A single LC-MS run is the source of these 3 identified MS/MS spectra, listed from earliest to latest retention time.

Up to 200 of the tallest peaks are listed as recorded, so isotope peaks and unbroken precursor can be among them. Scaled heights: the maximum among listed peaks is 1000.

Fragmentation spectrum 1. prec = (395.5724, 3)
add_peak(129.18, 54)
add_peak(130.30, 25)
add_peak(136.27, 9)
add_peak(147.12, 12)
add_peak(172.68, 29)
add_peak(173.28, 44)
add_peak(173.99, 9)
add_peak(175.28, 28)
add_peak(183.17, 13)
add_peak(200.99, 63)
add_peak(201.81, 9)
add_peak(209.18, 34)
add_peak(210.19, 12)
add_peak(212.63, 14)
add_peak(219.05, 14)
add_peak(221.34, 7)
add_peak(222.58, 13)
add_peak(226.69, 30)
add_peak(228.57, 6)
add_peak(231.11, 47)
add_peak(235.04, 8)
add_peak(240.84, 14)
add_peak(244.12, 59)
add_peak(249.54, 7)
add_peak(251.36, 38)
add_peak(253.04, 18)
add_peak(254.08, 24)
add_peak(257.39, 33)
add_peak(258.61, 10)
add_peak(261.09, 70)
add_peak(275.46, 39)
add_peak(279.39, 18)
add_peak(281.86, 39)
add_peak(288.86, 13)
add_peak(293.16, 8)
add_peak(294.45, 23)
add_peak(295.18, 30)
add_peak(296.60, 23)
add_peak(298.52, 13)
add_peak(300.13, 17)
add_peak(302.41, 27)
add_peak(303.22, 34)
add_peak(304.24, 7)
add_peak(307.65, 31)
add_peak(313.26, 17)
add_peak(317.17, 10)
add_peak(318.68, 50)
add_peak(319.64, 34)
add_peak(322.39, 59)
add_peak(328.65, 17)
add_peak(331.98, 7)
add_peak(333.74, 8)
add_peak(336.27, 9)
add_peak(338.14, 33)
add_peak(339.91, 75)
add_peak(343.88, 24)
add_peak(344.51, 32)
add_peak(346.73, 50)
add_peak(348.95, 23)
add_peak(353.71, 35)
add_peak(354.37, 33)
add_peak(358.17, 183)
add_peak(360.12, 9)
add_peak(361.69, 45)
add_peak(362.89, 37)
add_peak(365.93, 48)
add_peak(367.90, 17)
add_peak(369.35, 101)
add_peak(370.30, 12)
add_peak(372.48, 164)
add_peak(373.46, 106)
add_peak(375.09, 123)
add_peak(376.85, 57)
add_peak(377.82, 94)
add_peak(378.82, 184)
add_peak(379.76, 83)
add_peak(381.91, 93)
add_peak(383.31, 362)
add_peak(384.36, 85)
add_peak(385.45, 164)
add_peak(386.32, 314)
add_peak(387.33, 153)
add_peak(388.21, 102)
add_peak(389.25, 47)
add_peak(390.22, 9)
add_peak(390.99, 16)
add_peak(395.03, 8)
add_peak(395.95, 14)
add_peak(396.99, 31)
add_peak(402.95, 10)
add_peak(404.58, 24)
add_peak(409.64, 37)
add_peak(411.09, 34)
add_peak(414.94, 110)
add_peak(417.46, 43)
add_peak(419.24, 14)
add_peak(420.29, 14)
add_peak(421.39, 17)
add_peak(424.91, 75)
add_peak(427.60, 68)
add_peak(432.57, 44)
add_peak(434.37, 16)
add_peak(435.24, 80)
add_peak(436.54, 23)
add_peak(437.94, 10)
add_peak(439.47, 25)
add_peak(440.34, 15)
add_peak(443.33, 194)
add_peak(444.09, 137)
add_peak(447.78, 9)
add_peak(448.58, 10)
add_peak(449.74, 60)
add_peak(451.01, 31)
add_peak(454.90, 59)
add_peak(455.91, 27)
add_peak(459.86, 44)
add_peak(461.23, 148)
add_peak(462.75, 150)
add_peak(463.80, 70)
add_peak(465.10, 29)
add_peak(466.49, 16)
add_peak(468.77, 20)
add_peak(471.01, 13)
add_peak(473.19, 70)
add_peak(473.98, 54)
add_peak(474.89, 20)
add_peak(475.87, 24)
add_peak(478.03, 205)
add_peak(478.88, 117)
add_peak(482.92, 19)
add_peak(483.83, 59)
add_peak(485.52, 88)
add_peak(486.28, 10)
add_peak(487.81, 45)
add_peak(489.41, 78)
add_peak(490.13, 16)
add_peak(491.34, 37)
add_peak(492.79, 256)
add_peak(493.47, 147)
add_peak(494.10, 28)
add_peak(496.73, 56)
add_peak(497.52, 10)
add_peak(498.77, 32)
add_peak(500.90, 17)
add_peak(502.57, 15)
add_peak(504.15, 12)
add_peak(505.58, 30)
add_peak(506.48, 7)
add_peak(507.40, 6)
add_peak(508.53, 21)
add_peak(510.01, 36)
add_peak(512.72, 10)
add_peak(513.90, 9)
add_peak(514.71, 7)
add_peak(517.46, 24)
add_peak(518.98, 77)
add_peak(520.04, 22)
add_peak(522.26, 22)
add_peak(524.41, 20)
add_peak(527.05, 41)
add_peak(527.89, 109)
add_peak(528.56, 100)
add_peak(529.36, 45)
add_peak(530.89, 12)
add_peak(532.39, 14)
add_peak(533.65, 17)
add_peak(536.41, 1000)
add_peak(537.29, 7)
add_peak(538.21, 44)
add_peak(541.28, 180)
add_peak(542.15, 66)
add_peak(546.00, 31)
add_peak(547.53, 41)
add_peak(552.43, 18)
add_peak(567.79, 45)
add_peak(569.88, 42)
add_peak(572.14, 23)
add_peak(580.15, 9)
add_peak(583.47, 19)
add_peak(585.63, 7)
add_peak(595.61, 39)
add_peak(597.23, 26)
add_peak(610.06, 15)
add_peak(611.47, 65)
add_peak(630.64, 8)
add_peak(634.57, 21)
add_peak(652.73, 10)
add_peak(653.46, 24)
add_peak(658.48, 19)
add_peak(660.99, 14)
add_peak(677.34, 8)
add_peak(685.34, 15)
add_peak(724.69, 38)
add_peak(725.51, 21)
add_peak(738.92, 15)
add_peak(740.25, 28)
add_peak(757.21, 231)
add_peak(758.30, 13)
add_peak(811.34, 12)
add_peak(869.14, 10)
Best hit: ISVKPAKAENK
Match confidence: almost certain
PTMs: none
Share of listed intensity explained: 20%
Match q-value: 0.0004
Protein match: ATP-dependent Clp protease ATP-binding subunit ClpC (C8U37_12244, A0A2T5IC84)
Peaks accounted for:
y10^2 536.41
y9^2 492.79
y8^2 443.33
y10^3 358.17
b9^2 462.75
y4 461.23
y2 261.09

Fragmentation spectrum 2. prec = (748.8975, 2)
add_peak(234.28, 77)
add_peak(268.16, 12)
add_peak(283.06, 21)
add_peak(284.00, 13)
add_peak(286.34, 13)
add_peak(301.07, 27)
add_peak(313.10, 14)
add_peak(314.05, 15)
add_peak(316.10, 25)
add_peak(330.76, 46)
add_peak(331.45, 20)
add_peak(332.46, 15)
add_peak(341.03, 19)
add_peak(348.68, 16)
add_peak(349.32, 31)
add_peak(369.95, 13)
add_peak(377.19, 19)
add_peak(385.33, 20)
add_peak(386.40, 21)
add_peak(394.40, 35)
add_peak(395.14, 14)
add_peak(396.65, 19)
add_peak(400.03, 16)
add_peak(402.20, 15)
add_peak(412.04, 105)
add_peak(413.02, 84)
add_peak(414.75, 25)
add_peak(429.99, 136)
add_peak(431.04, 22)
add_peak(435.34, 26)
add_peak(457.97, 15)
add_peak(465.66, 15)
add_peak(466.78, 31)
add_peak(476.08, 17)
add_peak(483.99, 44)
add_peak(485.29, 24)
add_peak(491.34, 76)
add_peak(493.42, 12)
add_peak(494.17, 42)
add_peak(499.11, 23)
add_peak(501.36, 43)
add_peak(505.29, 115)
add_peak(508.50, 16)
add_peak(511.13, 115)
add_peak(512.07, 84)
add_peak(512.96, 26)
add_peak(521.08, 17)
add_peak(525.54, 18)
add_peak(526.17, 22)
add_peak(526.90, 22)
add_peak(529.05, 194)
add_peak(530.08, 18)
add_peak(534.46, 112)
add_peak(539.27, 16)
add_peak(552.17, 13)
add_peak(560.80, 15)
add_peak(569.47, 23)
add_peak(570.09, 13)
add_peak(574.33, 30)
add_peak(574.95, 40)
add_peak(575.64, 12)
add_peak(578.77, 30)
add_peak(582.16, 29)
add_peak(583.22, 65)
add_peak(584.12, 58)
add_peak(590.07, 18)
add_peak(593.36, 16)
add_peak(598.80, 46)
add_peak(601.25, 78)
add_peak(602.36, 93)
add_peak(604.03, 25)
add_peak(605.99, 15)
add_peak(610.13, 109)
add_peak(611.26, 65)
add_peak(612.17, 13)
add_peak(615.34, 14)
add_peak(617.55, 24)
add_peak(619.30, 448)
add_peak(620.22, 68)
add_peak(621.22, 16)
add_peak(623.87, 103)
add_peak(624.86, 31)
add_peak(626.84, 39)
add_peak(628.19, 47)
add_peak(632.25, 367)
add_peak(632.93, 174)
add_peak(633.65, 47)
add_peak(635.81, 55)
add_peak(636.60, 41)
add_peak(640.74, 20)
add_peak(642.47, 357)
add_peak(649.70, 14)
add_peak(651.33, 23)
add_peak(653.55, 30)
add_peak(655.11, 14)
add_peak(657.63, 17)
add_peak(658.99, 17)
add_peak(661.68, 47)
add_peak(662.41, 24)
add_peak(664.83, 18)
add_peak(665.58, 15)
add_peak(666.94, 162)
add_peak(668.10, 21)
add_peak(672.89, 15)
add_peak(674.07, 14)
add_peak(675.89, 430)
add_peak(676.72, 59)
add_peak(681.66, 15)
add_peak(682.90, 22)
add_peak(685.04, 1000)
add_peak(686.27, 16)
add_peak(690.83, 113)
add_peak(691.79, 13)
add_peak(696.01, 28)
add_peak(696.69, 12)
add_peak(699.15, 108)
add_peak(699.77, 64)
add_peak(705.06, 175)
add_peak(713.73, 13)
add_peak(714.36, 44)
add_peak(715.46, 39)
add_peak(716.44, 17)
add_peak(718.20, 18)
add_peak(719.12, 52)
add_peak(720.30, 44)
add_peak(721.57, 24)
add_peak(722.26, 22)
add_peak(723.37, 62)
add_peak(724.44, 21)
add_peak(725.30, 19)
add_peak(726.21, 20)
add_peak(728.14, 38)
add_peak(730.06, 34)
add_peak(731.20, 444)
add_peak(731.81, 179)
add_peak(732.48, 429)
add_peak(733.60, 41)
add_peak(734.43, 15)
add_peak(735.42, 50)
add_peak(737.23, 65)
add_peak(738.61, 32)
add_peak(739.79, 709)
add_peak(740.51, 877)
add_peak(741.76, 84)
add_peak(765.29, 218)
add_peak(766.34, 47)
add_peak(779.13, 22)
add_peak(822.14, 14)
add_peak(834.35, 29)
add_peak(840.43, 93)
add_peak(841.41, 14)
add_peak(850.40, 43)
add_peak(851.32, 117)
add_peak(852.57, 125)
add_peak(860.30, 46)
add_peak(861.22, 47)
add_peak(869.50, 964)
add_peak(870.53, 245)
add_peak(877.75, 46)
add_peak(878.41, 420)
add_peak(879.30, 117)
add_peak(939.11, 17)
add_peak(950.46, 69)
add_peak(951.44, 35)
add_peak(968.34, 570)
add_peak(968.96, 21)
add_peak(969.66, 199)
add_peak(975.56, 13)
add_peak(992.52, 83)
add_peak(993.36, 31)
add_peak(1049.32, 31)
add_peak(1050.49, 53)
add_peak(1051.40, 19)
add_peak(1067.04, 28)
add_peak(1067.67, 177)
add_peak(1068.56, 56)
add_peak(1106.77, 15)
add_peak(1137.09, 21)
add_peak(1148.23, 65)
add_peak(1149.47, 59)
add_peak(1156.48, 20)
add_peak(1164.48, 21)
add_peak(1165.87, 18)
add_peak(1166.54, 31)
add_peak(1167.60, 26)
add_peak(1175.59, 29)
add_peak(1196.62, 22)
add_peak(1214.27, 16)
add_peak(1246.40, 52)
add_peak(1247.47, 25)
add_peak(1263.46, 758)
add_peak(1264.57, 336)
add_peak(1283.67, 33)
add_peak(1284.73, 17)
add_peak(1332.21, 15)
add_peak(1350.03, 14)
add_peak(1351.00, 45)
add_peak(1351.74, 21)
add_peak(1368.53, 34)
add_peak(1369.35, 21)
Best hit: VNSEVVHINRDSK
Match confidence: almost certain
PTMs: none
Share of listed intensity explained: 53%
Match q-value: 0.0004
Protein match: NADPH-dependent 2,4-dienoyl-CoA reductase/sulfur reductase-like enzyme (C8U37_10848, A0A2T5IKY5)
Peaks accounted for:
y7 869.50
b11 1263.46
precursor-H2O^2 739.79
y8 968.34
y5 619.30
b12^2 675.89
y6 732.48
b8 878.41
b11^2 632.25
y11^2 642.47
b11 13C 1264.57
y7 13C 870.53
b7 765.29
b5 529.05
y9 1067.67
b4 429.99
b8 13C 879.30
y7-H2O 851.32
y4 505.29
b5-H2O 511.13
y9^2 534.46
b6-H2O 610.13
y12^2 699.15
b4-H2O 412.04
y5-NH3 602.36
b9 992.52
y5-H2O 601.25
y8-H2O 950.46
y5 13C 620.22
y9 13C 1068.56
y9-NH3 1050.49
b6 628.19
b7 13C 766.34
b8-H2O 860.30
y6-H2O 714.36
y6 13C 733.60
y11 1283.67
b9 13C 993.36
b3 301.07
y10 1196.62
b4 13C 431.04
b3-H2O 283.06
y9-NH3 13C 1051.40
b5 13C 530.08
y11 13C 1284.73

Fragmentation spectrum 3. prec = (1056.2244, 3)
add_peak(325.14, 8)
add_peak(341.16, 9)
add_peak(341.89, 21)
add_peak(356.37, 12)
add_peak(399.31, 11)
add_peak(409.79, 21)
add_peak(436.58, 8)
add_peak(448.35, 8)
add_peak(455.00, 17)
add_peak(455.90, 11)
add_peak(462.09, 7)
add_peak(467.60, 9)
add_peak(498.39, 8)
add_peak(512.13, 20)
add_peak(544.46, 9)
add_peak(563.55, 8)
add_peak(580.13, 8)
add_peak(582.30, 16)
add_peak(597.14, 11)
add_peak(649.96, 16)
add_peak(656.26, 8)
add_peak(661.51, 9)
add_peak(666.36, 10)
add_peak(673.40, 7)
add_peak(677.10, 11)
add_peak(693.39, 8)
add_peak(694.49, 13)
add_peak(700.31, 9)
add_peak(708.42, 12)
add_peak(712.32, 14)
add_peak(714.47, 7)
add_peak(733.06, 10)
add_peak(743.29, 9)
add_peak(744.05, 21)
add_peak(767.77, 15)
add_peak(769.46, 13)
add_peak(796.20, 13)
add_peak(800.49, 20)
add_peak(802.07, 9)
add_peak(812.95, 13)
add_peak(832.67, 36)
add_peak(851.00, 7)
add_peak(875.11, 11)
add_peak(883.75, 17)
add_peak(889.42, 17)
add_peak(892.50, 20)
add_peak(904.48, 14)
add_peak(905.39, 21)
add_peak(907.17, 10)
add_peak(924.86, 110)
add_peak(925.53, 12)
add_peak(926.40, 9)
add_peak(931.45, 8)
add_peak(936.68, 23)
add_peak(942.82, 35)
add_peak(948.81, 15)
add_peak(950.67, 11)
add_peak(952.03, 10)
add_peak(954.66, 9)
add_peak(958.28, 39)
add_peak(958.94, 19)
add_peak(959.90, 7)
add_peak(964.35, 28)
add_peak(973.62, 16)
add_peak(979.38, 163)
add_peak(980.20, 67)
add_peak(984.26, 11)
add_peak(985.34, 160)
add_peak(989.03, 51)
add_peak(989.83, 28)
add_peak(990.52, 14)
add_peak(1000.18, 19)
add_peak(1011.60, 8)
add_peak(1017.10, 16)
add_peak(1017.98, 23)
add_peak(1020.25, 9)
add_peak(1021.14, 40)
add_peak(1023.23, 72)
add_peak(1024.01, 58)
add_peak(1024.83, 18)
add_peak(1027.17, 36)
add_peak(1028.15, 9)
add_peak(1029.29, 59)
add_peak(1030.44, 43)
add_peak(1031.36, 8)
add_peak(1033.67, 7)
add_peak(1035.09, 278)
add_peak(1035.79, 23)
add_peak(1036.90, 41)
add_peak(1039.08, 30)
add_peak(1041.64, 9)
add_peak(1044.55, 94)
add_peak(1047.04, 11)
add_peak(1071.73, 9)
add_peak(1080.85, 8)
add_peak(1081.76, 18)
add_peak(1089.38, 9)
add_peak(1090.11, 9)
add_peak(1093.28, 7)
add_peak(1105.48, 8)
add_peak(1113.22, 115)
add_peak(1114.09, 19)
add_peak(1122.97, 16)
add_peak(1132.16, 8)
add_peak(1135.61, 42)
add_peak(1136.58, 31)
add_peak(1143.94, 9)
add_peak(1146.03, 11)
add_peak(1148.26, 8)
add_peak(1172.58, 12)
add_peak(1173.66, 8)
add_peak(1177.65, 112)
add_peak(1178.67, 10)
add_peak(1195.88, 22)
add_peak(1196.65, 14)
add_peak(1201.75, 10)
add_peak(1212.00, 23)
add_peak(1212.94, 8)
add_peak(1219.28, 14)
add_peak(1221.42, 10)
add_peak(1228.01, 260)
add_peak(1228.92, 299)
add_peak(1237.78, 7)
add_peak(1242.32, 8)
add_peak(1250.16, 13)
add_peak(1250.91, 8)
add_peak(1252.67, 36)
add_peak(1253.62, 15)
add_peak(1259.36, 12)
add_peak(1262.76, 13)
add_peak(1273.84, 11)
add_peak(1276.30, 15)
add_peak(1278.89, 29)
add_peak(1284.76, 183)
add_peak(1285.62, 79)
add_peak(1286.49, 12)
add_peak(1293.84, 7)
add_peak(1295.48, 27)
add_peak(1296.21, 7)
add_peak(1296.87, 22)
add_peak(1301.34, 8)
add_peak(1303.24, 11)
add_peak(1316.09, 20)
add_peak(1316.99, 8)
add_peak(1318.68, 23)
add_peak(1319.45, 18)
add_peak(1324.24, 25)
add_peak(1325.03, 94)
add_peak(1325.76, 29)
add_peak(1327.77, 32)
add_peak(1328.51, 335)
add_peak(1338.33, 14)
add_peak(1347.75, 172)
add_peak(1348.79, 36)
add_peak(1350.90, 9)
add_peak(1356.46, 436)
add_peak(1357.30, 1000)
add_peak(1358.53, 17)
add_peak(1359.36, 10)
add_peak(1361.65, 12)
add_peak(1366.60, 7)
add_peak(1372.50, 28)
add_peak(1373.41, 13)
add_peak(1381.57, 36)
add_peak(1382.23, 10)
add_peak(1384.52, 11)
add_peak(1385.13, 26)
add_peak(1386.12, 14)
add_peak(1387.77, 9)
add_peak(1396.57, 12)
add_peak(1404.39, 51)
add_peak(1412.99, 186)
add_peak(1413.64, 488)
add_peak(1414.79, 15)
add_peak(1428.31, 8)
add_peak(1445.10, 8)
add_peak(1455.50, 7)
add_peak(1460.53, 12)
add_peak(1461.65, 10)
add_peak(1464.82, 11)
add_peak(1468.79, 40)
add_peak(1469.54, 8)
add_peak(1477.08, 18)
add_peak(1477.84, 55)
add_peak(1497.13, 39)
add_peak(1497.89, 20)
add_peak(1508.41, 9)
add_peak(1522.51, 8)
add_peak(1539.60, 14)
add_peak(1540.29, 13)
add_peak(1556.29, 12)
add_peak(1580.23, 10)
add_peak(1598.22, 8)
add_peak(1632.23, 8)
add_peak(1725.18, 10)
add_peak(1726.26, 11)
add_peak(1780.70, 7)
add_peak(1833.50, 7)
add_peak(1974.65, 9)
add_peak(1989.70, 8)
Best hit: VNQIGSLTETFEAIEM[Oxidation]AKKAGYTAVVSHR
Match confidence: almost certain
PTMs: oxidation on M16
Share of listed intensity explained: 35%
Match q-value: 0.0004
Protein match: Enolase (eno, A0A2T5IN80)
Peaks accounted for:
y26^2 1413.64
y25^2 1356.46
y24^2 1328.51
y22^2 1228.01
y23^2 1284.76
y25-H2O^2 1347.75
y27-H2O^3 979.38
y27^3 985.34
y20^2 1113.22
y21^2 1177.65
y17^2 924.86
y26-H2O^2 1404.39
y18^2 989.03
y15^2 832.67

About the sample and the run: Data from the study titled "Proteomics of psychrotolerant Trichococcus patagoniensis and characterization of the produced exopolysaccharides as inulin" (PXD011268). Sample species: Trichococcus patagoniensis. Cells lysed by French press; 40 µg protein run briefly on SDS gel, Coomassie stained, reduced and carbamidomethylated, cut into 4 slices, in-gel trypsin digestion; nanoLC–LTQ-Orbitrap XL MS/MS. Sample details: strain: DSM 18806T; material: cells; treatment: growth at 0 °C; extract: French press lysate, in-gel tryptic digest; fraction: gel slice b. Digestion: trypsin. Ion dissociation was performed by CID. Fragment tolerance: 0.5 m/z.